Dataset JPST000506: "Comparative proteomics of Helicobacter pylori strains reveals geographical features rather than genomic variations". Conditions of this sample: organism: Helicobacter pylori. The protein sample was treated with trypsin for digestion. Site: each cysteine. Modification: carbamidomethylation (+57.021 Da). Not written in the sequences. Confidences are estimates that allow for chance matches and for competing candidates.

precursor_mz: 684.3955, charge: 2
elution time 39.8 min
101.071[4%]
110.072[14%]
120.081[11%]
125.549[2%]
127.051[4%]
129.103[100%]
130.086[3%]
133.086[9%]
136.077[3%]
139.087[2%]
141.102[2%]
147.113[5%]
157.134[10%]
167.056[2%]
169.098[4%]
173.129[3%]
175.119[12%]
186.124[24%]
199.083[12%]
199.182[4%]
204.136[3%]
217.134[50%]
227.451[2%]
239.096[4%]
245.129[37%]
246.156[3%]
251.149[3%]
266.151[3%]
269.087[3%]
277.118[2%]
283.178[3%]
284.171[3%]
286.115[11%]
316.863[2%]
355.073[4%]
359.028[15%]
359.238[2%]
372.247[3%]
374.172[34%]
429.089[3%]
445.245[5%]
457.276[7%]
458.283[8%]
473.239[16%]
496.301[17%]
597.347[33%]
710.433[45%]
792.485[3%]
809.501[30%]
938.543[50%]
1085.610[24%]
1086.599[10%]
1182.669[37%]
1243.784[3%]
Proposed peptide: GKPFEVLTHLAR - high, 99%
Calculated mass: 1366.7721 Da; Error: +3.2 ppm; Share of listed intensity explained: 64%; Backbone bonds with an ion: 10 of 11
Peak labels: [(175.12, "y1"), (246.16, "y2"), (359.24, "y3"), (496.30, "y4"), (597.35, "y5"), (710.43, "y6"), (809.50, "y7"), (938.54, "y8"), (1085.61, "y9"), (1182.67, "y10"), (186.12, "b2"), (283.18, "b3"), (169.10, "b2-NH3"), (266.15, "b3-NH3"), (217.13, "int PF-CO"), (245.13, "int PF"), (251.15, "int HL"), (277.12, "int FE"), (374.17, "int PFE"), (473.24, "int PFEV"), (110.07, "Imm-H"), (120.08, "Imm-F")]